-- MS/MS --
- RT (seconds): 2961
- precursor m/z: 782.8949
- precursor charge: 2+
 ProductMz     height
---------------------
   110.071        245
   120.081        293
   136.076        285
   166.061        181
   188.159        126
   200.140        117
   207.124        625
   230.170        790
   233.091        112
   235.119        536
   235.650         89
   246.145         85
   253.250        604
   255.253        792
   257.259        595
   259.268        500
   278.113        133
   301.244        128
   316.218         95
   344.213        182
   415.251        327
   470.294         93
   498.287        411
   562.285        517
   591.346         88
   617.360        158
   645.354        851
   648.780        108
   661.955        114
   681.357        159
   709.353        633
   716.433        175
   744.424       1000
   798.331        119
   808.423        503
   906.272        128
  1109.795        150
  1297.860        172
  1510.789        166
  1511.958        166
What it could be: {"(+229.16)-NAM(+15.99)FVPHYNLN": 0.99}
Modified residues: a TMT 6/10/11-plex tag on the N-terminus and oxidation on M3 | Precursor error: +2.9 ppm | Intensity explained: 51% | Bonds covered: 6 of 10 | Precursor neutral mass: 1563.775 Da | Termini: one end was not made by the enzyme | Order not fixed by the main ion series: P6-N9, L10-N11
Identified fragments:
246.145 y2
344.213 b1
415.251 b2
562.285 b3
709.353 b4
808.423 b5
498.287 b3-CH4SO
645.354 b4-CH4SO
744.424 b5-CH4SO
316.218 a1
681.357 a4
110.071 immonium H
120.081 immonium F
136.076 immonium Y
230.170 tag ion

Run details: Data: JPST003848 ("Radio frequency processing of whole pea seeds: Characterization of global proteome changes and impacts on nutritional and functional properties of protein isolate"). Sample: Lathyrus oleraceus subsp. oleraceus. Sample conditions: material: seed protein isolate. Cleaved with trypsin. MS used: Q Exactive.